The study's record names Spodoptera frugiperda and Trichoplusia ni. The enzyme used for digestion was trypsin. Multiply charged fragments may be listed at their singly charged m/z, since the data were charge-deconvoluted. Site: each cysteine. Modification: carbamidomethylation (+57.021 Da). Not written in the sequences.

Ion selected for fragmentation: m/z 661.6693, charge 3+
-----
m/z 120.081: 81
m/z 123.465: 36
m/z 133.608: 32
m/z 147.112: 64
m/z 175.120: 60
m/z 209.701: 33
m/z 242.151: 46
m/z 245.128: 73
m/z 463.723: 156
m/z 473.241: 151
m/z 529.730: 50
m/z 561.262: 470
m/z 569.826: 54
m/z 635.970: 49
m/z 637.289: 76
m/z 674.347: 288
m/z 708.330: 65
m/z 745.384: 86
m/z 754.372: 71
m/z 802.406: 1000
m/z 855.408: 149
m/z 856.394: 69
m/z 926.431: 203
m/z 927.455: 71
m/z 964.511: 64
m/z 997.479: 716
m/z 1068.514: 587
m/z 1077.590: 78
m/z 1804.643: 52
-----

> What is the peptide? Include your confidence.
- AVEHAEAFAAALGALGEAER | very strong, 99%

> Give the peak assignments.
802.406 y8+; 997.479 b10+; 1068.514 b11+; 561.262 y5+; 674.347 y6+; 926.431 b9+; 463.723 b9++; 855.408 b8+; 745.384 y7+; 120.081 imm F; 637.289 b6+; 708.330 b7+; 175.120 y1+; 242.151 int(ALG)